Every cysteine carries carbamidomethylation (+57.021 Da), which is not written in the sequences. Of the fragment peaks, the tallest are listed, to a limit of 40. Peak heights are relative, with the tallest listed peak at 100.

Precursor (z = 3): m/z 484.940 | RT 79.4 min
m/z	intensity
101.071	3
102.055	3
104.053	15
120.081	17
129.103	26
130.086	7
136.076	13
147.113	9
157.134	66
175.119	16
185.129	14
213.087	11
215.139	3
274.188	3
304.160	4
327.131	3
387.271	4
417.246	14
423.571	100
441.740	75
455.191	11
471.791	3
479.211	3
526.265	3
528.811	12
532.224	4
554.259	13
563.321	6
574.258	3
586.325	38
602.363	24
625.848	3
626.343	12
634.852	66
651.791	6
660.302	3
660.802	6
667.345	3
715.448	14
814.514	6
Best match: AIPN[Deamidated]NQVLGKIER
Probability: 85%
Lower-ranked matches: something unlisted - 15%
Modifications: deamidation on N4 | Observed mass: 1451.798 Da
Assignments: 175.12: y1 +R; 304.16: y2 +E; 417.25: y3 +I; 602.36: y5 +GK; 715.45: y6 +L; 814.51: y7 +V; 471.79: y8 2+ +Q; 528.81: y9 2+ +N; 586.33: y10 2+ +N[Deamidated]; 634.85: y11 2+ +P; 423.57: y11 3+; 185.13: b2 +AI; 625.85: y11-H2O 2+; 626.34: y11-NH3 2+; 157.13: a2; 213.09: PN[Deamidated] internal; 327.13: PN[Deamidated]N internal; 455.19: PN[Deamidated]NQ internal; 554.26: PN[Deamidated]NQV internal; 667.35: PN[Deamidated]NQVL internal; 101.07: Imm-Q; 102.06: Imm-E

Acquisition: Sample from Homo sapiens. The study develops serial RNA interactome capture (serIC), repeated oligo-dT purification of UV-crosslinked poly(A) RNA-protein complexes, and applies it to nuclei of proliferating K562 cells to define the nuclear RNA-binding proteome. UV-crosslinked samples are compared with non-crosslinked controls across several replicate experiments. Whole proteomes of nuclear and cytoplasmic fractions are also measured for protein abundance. Recorded for this sample: strain: K562; material: cytoplasmic fraction; extract: total protein; method: nanoLC-MS/MS Q Exactive Plus, data-dependent. Enzymatic digestion was performed using trypsin. Fragmented by HCD.